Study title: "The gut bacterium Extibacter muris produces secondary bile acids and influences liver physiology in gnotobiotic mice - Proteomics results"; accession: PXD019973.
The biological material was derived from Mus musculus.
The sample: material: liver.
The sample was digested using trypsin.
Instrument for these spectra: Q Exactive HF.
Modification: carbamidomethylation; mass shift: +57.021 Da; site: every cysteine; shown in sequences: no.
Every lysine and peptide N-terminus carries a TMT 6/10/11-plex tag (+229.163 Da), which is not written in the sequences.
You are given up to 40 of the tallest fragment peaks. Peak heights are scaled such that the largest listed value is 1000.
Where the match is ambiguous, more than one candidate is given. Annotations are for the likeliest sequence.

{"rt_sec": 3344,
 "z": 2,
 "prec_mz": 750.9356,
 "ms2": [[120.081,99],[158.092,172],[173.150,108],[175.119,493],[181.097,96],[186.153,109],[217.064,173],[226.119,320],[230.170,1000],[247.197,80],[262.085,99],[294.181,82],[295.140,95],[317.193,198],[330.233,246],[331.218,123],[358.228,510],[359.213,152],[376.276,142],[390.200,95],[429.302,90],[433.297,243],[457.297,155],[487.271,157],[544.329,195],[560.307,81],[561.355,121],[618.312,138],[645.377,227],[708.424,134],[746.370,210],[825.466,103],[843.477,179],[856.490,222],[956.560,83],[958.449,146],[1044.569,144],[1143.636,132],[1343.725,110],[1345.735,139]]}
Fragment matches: 158.09 [y1-NH3] | 175.12 [y1] | 230.17 [cleaved tag] | 317.19 [y3] | 330.23 [a1] | 358.23 [b1] | 429.30 [a2] | 457.30 [b2] | 544.33 [b3] | 645.38 [b4] | 825.47 [b6-H2O] | 843.48 [b6] | 856.49 [y8] | 956.56 [b7] | 1044.57 [y10] | 1143.64 [y11]
Peptide call: QVSTPTLVEAAR
Probability correct: 99%
Chemical formula: C62[13C]4H114N17[15N]O21 | Mass error: +3.7 ppm | Share of listed intensity explained: 56% | Cleavages seen: 8 of 11 | Protein match: Albumin (Alb, P07724) | Taxon: Mus musculus | Measured neutral mass: 1499.857 Da | Specificity: one end was not made by the enzyme | Residues whose order the peaks leave open: P5-T6, V8-E9